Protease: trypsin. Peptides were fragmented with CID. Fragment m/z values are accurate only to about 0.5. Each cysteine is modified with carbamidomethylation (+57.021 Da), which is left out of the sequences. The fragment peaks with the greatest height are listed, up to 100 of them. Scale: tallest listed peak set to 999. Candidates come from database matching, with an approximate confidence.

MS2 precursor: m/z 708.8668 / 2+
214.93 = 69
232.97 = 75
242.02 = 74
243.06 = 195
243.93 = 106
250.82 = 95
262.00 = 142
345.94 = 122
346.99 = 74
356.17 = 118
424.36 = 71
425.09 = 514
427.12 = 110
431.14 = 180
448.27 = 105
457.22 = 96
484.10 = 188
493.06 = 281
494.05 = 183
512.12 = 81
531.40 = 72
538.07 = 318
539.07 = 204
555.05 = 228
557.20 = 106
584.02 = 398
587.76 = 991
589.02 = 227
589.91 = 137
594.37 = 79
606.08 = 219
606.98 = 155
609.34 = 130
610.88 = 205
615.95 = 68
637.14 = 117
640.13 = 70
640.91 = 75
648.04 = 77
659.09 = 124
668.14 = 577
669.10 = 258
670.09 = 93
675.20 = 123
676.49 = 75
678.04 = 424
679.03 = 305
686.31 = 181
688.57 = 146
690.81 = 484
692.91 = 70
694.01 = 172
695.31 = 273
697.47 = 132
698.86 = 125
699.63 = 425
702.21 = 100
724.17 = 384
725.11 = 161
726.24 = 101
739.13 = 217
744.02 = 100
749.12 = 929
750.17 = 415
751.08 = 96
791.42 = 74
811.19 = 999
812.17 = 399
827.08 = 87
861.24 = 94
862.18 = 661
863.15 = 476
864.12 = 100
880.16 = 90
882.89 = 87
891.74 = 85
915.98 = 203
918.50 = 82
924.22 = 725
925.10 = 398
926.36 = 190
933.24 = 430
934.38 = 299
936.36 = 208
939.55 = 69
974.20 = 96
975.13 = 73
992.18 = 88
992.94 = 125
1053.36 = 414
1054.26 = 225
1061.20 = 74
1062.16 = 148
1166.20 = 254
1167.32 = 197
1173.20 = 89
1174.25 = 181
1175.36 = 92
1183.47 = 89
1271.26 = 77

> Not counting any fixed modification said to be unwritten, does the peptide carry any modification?
No, there is none to report.

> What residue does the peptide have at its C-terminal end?
Lysine, K.

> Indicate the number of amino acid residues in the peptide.
12 residues long.

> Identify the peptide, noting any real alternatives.
* YSIELSSVLYDK [near certain, 99%]

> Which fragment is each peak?
232.97 (b2-H2O), 250.82 (b2), 262.00 (y2), 345.94 (b3-H2O), 425.09 (y3), 493.06 (b4), 538.07 (y4), 584.02 (y10²⁺), 606.08 (b5), 637.14 (y5), 675.20 (b6-H2O), 699.63 (p-H2O²⁺), 724.17 (y6), 725.11 (y6+i), 811.19 (y7), 812.17 (y7+i), 861.24 (b8-H2O), 924.22 (y8), 925.10 (y8+i), 1053.36 (y9), 1054.26 (y9+i)

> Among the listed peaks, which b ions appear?
b2, b4 and b5.

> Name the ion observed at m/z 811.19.
It is y7 at m/z 811.19: the last 7 residues (SSVLYDK), charge 1+.